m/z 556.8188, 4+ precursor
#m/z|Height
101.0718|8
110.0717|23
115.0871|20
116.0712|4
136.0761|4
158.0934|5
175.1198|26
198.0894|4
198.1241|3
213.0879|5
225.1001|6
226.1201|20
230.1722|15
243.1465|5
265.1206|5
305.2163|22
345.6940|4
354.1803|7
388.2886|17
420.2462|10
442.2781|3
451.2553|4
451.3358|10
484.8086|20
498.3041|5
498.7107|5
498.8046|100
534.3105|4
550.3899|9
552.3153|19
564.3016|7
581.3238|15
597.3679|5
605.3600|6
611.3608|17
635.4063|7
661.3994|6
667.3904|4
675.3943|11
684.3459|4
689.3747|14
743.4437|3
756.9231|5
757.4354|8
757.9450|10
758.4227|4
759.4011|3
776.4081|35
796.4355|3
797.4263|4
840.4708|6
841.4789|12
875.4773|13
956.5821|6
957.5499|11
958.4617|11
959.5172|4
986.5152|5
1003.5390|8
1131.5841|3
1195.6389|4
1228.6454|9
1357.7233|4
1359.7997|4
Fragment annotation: 101.0718 [immonium Q], 110.0717 [immonium H], 136.0761 [immonium Y], 158.0934 [y1-17], 175.1198 [y1], 198.1241 [int PQ-28], 225.1001 [int SH], 226.1201 [int PQ], 265.1206 [int TY], 305.2163 [tag ion], 354.1803 [int PQQ], 420.2462 [b1], 498.8046 [b4^2], 534.3105 [y4-18], 552.3153 [y4], 564.3016 [b3], 611.3608 [b6^2], 675.3943 [b7^2], 689.3747 [y5], 776.4081 [y6], 875.4773 [y7], 986.5152 [y8-17], 1003.5390 [y8], 1131.5841 [y9], 1228.6454 [y10]
Peptide call: [TMTpro]-DSGK[TMTpro]PQQVSHTYIR - confident, 99%
Monoisotopic mass: 2223.2257 Da
Mass error: +9.2 ppm
Share of listed intensity explained: 58%
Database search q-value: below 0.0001
Protein: Protocadherin Fat 3 (Fat3, Q8BNA6)
Protein positions: 3524-3537
Precursor neutral mass: 2223.246 Da
Residues whose order the peaks leave open: S2-G3, T11-I13

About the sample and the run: The material is from Mus musculus. The sample: material: medial prefrontal cortex. Digestion: trypsin. Instrument of acquisition: Orbitrap Fusion Lumos.